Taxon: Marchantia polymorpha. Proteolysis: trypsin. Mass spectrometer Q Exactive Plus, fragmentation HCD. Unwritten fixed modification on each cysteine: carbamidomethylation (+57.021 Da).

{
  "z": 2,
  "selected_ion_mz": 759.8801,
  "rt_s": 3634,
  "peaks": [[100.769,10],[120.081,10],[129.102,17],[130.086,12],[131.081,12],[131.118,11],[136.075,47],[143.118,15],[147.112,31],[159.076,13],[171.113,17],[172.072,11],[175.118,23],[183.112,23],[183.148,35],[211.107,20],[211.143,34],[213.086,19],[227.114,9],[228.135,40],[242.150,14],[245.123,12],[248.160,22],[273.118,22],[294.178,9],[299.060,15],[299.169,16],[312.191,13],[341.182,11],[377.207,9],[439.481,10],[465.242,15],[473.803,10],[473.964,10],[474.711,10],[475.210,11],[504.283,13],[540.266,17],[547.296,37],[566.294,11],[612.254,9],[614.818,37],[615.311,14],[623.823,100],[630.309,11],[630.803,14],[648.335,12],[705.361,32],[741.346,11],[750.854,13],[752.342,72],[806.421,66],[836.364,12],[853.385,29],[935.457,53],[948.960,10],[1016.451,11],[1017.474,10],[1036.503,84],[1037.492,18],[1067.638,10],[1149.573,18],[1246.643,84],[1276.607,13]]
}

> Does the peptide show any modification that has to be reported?
Nope.

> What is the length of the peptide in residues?
The peptide has 16 residues.

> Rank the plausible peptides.
GGGTPLTETGTPAGFR (99%)

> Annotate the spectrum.
623.82 [y12^2]; 1036.50 [y10]; 1246.64 [y12]; 806.42 [y8]; 935.46 [y9]; 614.82 [y12-H2O^2]; 547.30 [y5]; 183.15 [int. PL-CO]; 211.14 [int. PL]; 705.36 [y7]; 175.12 [y1]; 273.12 [b4]; 1149.57 [y11]; 465.24 [b6-H2O]; 615.31 [y12-NH3^2]; 312.19 [int. TPL]; 159.08 [int. GT]; 245.12 [a4]; 131.08 [int. GT-CO]; 648.34 [y6]; 172.07 [b3]; 566.29 [b7-H2O]; 120.08 [immonium F]; 294.18 [int. TPL-H2O]